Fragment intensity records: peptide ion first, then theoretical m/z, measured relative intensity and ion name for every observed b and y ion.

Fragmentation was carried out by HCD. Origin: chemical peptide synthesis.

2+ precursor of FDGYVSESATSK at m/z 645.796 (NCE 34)
(147.113, 12) y1
(234.145, 12) y2
(263.103, 56) b2
(320.124, 60) b3
(335.193, 28) y3
(406.230, 11) y4
(483.187, 6) b4
(493.262, 34) y5
(622.304, 16) y6
(669.288, 3) b6
(709.336, 100) y7
(808.405, 73) y8
(971.468, 10) y9
(1028.490, 43) y10
(1143.516, 18) y11

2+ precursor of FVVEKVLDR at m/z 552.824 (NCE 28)
(175.119, 22) y1
(247.144, 66) b2
(290.146, 4) y2
(315.700, 6) y5²⁺
(346.213, 13) b3
(380.222, 6) y6²⁺
(403.230, 16) y3
(429.756, 91) y7²⁺
(475.255, 9) b4
(479.290, 27) y8²⁺
(502.298, 34) y4
(603.350, 3) b5
(630.393, 42) y5
(702.419, 6) b6
(759.436, 61) y6
(815.503, 2) b7
(858.504, 100) y7
(930.529, 7) b8
(957.573, 4) y8

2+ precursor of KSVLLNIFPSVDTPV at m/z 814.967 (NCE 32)
(118.086, 1) y1
(215.139, 100) y2
(315.203, 1) b3
(316.187, 6) y3
(384.753, 1) b7²⁺
(428.287, 2) b4
(431.214, 1) y4
(458.287, 1) b8²⁺
(506.813, 1) b9²⁺
(541.371, 5) b5
(550.329, 1) b10²⁺
(655.414, 3) b6
(707.901, 1) b13²⁺
(714.367, 4) y7
(768.498, 11) b7
(861.435, 2) y8
(915.566, 19) b8
(1012.619, 1) b9
(1099.651, 2) b10
(1198.719, 3) b11
(1313.746, 4) b12
(1314.730, 2) y12
(1414.794, 7) b13

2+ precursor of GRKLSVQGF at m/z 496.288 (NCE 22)
(166.086, 25) y1
(214.130, 6) b2
(223.108, 31) y2
(321.208, 4) b6²⁺
(342.225, 4) b3
(351.166, 29) y3
(385.238, 100) b7²⁺
(413.748, 53) b8²⁺
(450.235, 5) y4
(455.309, 19) b4
(537.267, 8) y5
(542.341, 10) b5
(641.409, 57) b6
(650.351, 3) y6
(769.468, 39) b7
(778.446, 6) y7
(826.489, 7) b8

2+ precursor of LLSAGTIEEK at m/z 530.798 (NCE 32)
(147.113, 2) y1
(227.175, 25) b2
(276.155, 6) y2
(314.207, 4) b3
(374.198, 1) y7²⁺
(385.245, 1) b4
(405.198, 8) y3
(417.714, 1) y8²⁺
(474.256, 1) y9²⁺
(518.282, 4) y4
(543.314, 1) b6
(619.330, 4) y5
(676.351, 20) y6
(747.388, 13) y7
(834.420, 100) y8
(947.504, 10) y9

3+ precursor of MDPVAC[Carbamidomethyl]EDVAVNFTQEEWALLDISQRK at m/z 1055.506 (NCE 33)
(147.113, 6) y1
(247.075, 54) b2
(303.214, 12) y2
(344.127, 66) b3
(431.272, 14) y3
(443.196, 22) b4
(514.233, 34) b5
(518.305, 62) y4
(615.354, 8) y10²⁺
(631.389, 100) y5
(674.264, 30) b6
(746.416, 81) y6
(803.306, 8) b7
(858.949, 8) y14²⁺
(859.500, 68) y7
(918.333, 5) b8
(932.484, 6) y15²⁺
(972.584, 66) y8
(989.505, 10) y16²⁺
(1017.402, 7) b9
(1039.039, 6) y17²⁺
(1043.621, 64) y9
(1074.558, 5) y18²⁺
(1088.439, 5) b10
(1187.507, 4) b11
(1229.700, 45) y10
(1358.743, 25) y11
(1487.785, 15) y12
(1615.844, 9) y13
(1716.891, 11) y14
(1863.960, 4) y15
(1978.003, 8) y16

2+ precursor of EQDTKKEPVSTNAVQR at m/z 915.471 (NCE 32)
(474.183, 5) b4
(587.326, 4) y5
(678.883, 9) y12²⁺
(729.407, 18) y13²⁺
(730.373, 10) b6
(775.406, 7) y7
(786.921, 6) y14²⁺
(859.416, 23) b7
(971.527, 100) y9
(1100.569, 49) y10
(1228.664, 41) y11
(1356.759, 6) y12

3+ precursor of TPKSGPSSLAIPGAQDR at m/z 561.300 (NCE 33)
(175.119, 20) y1
(199.108, 5) b2
(322.162, 34) y6²⁺
(371.690, 6) b8²⁺
(378.704, 2) y7²⁺
(414.235, 4) b4
(428.232, 7) b9²⁺
(463.751, 6) b10²⁺
(489.242, 3) y4
(546.263, 16) y5
(643.316, 100) y6
(655.341, 5) b7
(742.373, 14) b8
(756.400, 7) y7
(827.437, 6) y8
(855.457, 4) b9
(926.494, 23) b10
(1039.578, 3) b11

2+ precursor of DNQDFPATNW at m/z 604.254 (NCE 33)
(205.097, 100) y1
(230.077, 37) b2
(319.140, 44) y2
(358.136, 27) b3
(420.188, 12) y3
(473.163, 53) b4
(491.225, 4) y4
(588.278, 70) y5
(620.231, 26) b5
(717.284, 3) b6
(735.346, 6) y6
(788.321, 2) b7

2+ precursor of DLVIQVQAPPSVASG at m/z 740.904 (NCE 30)
(163.071, 20) y2
(229.118, 48) b2
(234.108, 13) y3
(328.187, 80) b3
(333.177, 1) y4
(441.271, 34) b4
(517.262, 9) y6
(569.329, 100) b5
(614.314, 96) y7
(668.398, 16) b6
(685.352, 12) y8
(796.456, 3) b7
(813.410, 2) y9
(867.493, 30) b8
(964.546, 2) b9
(1148.631, 2) b11

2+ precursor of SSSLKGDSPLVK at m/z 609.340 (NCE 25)
(147.113, 40) y1
(175.071, 6) b2
(246.181, 28) y2
(262.103, 18) b3
(359.265, 3) y3
(375.187, 18) b4
(422.250, 14) y8²⁺
(430.211, 16) b9²⁺
(456.318, 9) y4
(478.792, 15) y9²⁺
(486.753, 10) b10²⁺
(503.282, 7) b5
(522.308, 39) y10²⁺
(536.288, 4) b11²⁺
(543.350, 49) y5
(560.304, 5) b6
(565.824, 14) y11²⁺
(658.377, 7) y6
(675.331, 42) b7
(715.398, 100) y7
(762.363, 13) b8
(843.493, 44) y8
(859.416, 2) b9
(956.578, 7) y9
(972.500, 41) b10
(1043.609, 6) y10
(1071.568, 35) b11

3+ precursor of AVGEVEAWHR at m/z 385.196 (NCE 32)
(171.113, 34) b2
(175.119, 59) y1
(285.151, 8) y4²⁺
(312.178, 38) y2
(349.672, 11) y5²⁺
(399.206, 29) y6²⁺
(492.238, 22) y8²⁺
(498.257, 37) y3
(569.294, 94) y4
(698.337, 100) y5
(797.405, 46) y6
(926.448, 7) y7
(983.469, 8) y8

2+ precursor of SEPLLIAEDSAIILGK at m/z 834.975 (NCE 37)
(147.113, 17) y1
(204.134, 78) y2
(217.082, 59) b2
(314.135, 67) b3
(317.218, 94) y3
(427.219, 43) b4
(430.302, 99) y4
(540.303, 43) b5
(543.386, 28) y5
(614.424, 5) y6
(653.387, 3) b6
(701.456, 22) y7
(816.483, 22) y8
(945.525, 41) y9
(1016.562, 100) y10
(1129.646, 71) y11
(1242.730, 31) y12
(1355.814, 3) y13
(1452.867, 4) y14

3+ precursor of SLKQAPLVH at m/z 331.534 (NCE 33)
(156.077, 100) y1
(201.123, 3) b2
(233.145, 8) y4²⁺
(255.145, 21) y2
(329.218, 2) b3
(368.229, 10) y3
(457.277, 14) b4
(465.282, 8) y4
(528.314, 2) b5
(536.319, 1) y5